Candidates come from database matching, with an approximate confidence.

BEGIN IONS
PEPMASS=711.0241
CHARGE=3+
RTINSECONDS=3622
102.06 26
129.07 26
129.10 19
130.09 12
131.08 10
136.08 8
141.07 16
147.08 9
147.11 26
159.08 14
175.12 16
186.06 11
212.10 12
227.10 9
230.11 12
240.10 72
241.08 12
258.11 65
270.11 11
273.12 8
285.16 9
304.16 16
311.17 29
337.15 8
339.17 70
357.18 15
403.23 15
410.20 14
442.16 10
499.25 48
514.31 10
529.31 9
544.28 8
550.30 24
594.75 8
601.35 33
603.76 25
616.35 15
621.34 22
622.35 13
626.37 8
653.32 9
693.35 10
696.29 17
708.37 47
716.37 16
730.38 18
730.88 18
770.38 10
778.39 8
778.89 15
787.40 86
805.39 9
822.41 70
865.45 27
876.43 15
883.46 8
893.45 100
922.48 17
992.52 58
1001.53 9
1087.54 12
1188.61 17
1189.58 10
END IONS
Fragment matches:
* 147.11 = y1 +K
* 131.08 = y2++ +N
* 514.31 = y4 +PR
* 601.35 = y5 +S
* 716.37 = y6 +D
* 787.40 = y7 +A
* 1087.54 = y10 +SNV
* 544.28 = y10++
* 1188.61 = y11 +T
* 730.38 = y14++ +GTL
* 865.45 = y17++ +GVN
* 922.48 = y18++ +N
* 159.08 = b2 +GT
* 129.10 = y1-H2O
* 130.09 = y1-NH3
* 770.38 = y7-NH3
* 693.35 = y13-NH3++
* 778.39 = y15-H2O++
* 778.89 = y15-NH3++
* 141.07 = b2-H2O
* 270.11 = b3-H2O
* 442.16 = b5-NH3
* 273.12 = NGT internal
* 285.16 = NVA internal
* 102.06 = imm E
* 730.88 = y14++ iso1
Putative peptide: GTENGVNGTLTSNVADSPRNK
Reliability: almost certain, 99%
Mods: none | Molecular formula: C85H143N29O35 | Matched intensity: 33% | Bond coverage: 12 of 20 | Source protein: Translocating chain-associated membrane protein 1 (TRAM1, Q15629) | Position in protein: 349-369 | Protein's organism: Homo sapiens

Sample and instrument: The analysed material came from Homo sapiens. The sample: method: Q Exactive, LC-MS/MS. For digestion, trypsin was used. Dissociation method: HCD.